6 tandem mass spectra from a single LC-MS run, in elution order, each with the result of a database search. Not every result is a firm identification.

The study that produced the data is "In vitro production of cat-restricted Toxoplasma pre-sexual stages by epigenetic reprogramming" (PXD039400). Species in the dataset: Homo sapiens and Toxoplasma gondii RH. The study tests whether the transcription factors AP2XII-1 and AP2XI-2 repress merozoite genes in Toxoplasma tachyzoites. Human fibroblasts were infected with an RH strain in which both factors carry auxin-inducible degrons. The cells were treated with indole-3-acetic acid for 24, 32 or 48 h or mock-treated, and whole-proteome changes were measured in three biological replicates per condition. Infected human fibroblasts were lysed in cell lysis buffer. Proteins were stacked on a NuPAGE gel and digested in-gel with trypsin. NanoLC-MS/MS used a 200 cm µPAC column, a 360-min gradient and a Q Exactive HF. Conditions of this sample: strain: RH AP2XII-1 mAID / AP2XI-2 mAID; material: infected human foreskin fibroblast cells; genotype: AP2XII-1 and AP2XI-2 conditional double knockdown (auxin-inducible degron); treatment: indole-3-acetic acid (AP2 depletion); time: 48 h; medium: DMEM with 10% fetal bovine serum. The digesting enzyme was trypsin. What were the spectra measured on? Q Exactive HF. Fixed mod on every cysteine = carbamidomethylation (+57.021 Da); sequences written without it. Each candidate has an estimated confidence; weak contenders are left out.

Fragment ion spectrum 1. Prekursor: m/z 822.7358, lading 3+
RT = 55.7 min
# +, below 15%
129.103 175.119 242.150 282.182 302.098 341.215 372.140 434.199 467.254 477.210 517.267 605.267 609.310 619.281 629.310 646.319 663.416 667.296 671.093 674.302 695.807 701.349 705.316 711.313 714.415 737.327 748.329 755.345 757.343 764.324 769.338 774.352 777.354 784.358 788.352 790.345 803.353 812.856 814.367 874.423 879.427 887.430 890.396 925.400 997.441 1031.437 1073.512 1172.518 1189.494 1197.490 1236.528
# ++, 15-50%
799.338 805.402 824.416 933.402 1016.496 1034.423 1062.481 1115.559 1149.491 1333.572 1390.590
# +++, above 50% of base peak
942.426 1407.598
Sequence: LPALGQPGGPNAGPSSGNSGREDEKA picked at isotope +3, 85% or LPALGQ(+0.98)PGGPNAGPSSGNSGREDEKA picked at isotope +2, 5%
Either deamidation, or the instrument picked a heavier isotope.
Mods: none; Precursor neutral mass: 2465.186 Da (M+3 peak)
Interpreted peaks (top candidate):
y20++: 942.426
y14+: 1390.590
y20-H2O++: 933.402
y10+: 1062.481
y13+: 1333.572
y11+: 1149.491
y21-H2O++: 997.441
y12+: 1236.528
y13++: 667.296
y16++: 788.352
y14++: 695.807
b3+: 282.182
internal-PALGQ: 467.254

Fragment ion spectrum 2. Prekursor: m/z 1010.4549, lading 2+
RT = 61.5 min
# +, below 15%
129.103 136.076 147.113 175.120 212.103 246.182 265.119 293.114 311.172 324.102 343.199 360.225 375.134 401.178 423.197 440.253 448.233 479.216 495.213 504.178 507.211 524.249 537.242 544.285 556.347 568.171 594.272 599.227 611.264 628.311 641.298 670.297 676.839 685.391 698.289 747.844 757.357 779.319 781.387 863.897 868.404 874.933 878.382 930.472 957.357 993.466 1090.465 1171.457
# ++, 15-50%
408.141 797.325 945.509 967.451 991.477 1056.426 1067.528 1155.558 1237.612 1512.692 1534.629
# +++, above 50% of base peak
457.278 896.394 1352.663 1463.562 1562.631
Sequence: YEDVCPTSHNMEVPNVK picked at isotope +1, 99%
Mods: only the fixed ones; Precursor neutral mass: 2018.895 Da (M+1 peak)
Interpreted peaks:
y12+: 1352.663
b13+: 1562.631
b12+: 1463.562
y4+: 457.278
b3+: 408.141
y11-H2O+: 1237.612
y13+: 1512.692
a13+: 1534.629
y9+: 1067.528
y8+: 930.472
a4+: 479.216
y12++: 676.839
y5+: 556.347
b4+: 507.211
b2+: 293.114
internal-PN: 212.103
internal-VPN: 311.172
y4-NH3+: 440.253
y15++: 863.897
internal-PTSHN: 537.242
a2+: 265.119
y13-H2O++: 747.844
y2+: 246.182
y6+: 685.391
immonium Y: 136.076
y3+: 360.225
internal-DVC: 375.134
y11++: 628.311
y3-NH3+: 343.199
internal-EDVC: 504.178
internal-PTSH: 423.197
y1-H2O+: 129.103
y1+: 147.113

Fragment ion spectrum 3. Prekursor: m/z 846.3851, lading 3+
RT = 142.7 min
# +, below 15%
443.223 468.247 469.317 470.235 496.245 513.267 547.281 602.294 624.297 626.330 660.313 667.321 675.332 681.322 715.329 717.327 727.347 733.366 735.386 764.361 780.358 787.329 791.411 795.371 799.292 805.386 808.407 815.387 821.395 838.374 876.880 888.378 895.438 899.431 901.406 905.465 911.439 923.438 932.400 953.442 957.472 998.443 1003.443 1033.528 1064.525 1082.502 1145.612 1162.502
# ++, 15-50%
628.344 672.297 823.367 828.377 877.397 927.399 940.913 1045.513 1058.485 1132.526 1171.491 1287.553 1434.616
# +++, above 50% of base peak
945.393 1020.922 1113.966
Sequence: GLDNLQGM(+15.99)SGLFDNLGTDSDGEHK picked at isotope +1, 90%
Mods: oxidation on M8; Precursor neutral mass: 2536.133 Da (M+1 peak)
Interpreted peaks:
y9+: 945.393
y12+: 1287.553
y10+: 1058.485
y13+: 1434.616
y6+: 672.297
b6-NH3+: 624.297
b9+: 932.400
y8+: 888.378
y7+: 787.329
b7-NH3+: 681.322
y4+: 470.235
y19-H2O++: 1003.443
b5-NH3+: 496.245
b5+: 513.267

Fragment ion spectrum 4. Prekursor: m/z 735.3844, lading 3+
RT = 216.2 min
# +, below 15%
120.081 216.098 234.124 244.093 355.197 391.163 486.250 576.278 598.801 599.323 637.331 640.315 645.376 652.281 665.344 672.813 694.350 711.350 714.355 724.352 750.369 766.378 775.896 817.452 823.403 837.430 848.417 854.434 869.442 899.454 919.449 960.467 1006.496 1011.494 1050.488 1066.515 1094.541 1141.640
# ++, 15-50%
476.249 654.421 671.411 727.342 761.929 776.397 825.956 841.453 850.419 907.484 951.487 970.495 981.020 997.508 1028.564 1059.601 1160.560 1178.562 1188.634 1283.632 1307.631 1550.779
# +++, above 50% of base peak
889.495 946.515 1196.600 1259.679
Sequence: DQFYQFLW(+31.99)RPHPPSLLK, 35%
Precursor neutral mass: 2203.131 Da
Interpreted peaks:
y14++: 907.484
y6+: 654.421
y15++: 981.020
y12++: 761.929
y13++: 825.956
b2+: 244.093
b3+: 391.163
y13-NH3++: 817.452
immonium F: 120.081
a2+: 216.098

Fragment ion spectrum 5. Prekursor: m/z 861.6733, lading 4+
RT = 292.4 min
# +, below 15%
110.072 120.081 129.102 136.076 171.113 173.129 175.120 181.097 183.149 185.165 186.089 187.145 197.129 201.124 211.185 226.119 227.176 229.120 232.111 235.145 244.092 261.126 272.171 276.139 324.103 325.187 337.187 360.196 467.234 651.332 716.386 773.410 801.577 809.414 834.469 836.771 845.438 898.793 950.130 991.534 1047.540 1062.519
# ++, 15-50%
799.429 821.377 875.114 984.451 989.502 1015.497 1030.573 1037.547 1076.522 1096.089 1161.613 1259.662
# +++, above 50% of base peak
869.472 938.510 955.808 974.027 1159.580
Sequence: GVYCVGDAN(+0.98)GQMMLAHAASAQAVAAVETIAGRPR, 80% or GVYCVGDANGQMMLAHAASAQAVAAVETIAGRPR picked at isotope +1, 5%
Either deamidation, or the instrument picked a heavier isotope.
Precursor neutral mass: 3442.664 Da
Interpreted peaks (top candidate):
y19++: 938.510
y29+++: 955.808
y20++: 974.027
y23++: 1161.613
y22++: 1096.089
y21++: 1030.573
y17++: 834.469
immonium Y: 136.076
y1+: 175.120
internal-YC: 324.103
a2+: 129.102
internal-GDA: 244.092
internal-VE-CO: 201.124
internal-VE: 229.120
y2+: 272.171
internal-GQ: 186.089
immonium H: 110.072
internal-AV: 171.113

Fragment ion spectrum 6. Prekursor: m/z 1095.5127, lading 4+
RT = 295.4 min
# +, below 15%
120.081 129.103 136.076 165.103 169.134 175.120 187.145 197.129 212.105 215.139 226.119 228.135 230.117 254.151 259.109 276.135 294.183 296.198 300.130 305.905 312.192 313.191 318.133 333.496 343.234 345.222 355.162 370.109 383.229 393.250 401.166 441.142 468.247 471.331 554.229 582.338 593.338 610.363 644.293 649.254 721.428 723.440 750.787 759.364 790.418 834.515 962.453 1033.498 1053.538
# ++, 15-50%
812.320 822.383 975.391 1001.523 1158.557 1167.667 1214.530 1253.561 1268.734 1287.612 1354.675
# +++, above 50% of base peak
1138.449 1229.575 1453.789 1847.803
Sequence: FQTSETPAGELISLDKYFEM(+15.99)VKPEQQNIYYYCCPGR picked at isotope +1, 85%
Mods: oxidation on M20; Precursor neutral mass: 4378.022 Da (M+1 peak)
Interpreted peaks:
y14+: 1847.803
y8+: 1138.449
y7+: 975.391
y6+: 812.320
b25+++: 962.453
b2+: 276.135
immonium F: 120.081
y5+: 649.254
internal-PEQ: 355.162
y3++: 165.103
internal-PAGEL: 468.247
internal-TSE: 318.133
b2-NH3+: 259.109
immonium Y: 136.076
internal-PAG: 226.119
y1+: 175.120